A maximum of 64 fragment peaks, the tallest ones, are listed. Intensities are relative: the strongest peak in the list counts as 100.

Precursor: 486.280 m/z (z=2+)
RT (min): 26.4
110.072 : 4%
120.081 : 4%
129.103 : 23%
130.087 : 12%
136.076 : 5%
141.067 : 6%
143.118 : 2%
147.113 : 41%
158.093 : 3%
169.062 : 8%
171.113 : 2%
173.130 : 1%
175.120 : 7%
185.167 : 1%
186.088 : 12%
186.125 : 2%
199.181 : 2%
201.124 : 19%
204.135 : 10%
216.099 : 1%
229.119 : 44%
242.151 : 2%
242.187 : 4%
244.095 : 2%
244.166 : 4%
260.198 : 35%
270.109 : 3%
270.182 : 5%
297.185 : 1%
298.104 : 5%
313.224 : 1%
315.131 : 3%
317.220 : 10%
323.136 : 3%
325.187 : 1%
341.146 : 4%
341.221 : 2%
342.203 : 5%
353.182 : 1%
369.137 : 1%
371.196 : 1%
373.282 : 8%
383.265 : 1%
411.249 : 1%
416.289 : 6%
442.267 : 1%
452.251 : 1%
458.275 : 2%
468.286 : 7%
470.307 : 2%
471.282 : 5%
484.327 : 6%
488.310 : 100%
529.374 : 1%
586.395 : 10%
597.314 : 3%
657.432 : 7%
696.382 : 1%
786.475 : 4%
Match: ANEAGIVLGK 0.99
Elemental formula: C42H74N12O14; Bond coverage: 8 of 9; Observed mass: 970.545 Da
Annotation: y(1)-18 = 129.103 | y(1)-17 = 130.087 | y(1) = 147.113 | a(2) = 158.093 | b(2)-17 = 169.062 | b(2) = 186.088 | y(2)-18 = 186.125 | y(2) = 204.135 | internal-AGI = 242.151 | internal-GIV = 270.182 | b(3)-17 = 298.104 | b(3) = 315.131 | y(3) = 317.220 | internal-AGIV = 341.221 | internal-EAGI = 371.196 | internal-GIVL = 383.265 | y(4) = 416.289 | y(5) = 529.374 | y(6) = 586.395 | y(7) = 657.432 | y(8) = 786.475

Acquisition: The proteins underwent trypsin digestion. Fragmented by HCD.